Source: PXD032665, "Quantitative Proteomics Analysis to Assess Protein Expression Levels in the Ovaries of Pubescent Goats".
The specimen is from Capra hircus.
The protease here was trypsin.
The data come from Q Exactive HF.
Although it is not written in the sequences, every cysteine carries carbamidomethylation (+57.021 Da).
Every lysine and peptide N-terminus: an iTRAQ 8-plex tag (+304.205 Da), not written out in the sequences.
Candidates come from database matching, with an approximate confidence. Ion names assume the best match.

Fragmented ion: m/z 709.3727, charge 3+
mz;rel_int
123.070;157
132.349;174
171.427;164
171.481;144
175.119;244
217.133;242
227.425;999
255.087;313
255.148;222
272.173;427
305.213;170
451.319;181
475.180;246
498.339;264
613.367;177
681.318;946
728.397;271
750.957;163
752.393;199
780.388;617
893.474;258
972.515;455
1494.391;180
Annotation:
  175.119 y1
  255.148 y2-NH3
  272.173 y2
  305.213 cleaved tag
  475.180 int. PFDD
  498.339 y4
  613.367 y5
  681.318 b3
  728.397 y6
  752.393 a4
  780.388 b4
  893.474 b5
  972.515 y8
Likeliest peptide: SCEVLFNPFDDIIPR - probable
Formula: C89[13C]7H148N23[15N]O28S
Precursor mass error: +6.7 ppm
Matched intensity: 62%
Backbone bonds with an ion: 9 of 14
Order taken from the database: S1-E3, F6-N7, P8-F9